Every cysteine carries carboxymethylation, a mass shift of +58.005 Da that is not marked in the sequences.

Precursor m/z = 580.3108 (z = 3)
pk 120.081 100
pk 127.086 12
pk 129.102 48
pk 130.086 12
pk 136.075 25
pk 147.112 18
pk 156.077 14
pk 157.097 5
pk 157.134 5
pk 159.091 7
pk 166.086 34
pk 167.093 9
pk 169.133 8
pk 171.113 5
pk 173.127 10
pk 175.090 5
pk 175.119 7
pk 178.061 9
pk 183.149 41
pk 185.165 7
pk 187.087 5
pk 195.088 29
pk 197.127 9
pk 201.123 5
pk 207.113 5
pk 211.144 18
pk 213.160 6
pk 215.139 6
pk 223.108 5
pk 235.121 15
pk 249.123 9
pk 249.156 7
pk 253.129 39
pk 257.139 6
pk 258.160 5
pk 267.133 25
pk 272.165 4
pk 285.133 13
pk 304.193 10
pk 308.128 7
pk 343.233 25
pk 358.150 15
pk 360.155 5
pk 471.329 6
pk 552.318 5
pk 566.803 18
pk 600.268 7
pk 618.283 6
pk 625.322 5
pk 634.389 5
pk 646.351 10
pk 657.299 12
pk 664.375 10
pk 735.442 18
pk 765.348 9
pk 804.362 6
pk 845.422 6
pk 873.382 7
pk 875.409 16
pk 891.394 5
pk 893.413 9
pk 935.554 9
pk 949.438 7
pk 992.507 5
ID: GHYLGEFSITYKPVK
Confidence in the match: 99%
Precursor mass error: +0.9 ppm
Backbone bonds with an ion: 10 of 14
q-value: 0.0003
Neutral mass: 1737.911 Da
Fragment ions: y1 = 147.112, y3 = 343.233, y4 = 471.329, y5 = 634.389, y6 = 735.442, y8 = 935.554, b2 = 195.088, b3 = 358.150, b6 = 657.299, b7 = 804.362, b8 = 891.394, y1-H2O = 129.102, y1-NH3 = 130.086, b8-H2O = 873.382, a2 = 167.093, imm. F = 120.081, imm. Y = 136.075

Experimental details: Species listed for the study: Callithrix jacchus and Mus musculus. The protease used was trypsin. MS/MS on Q Exactive HF-X, fragmentation by HCD.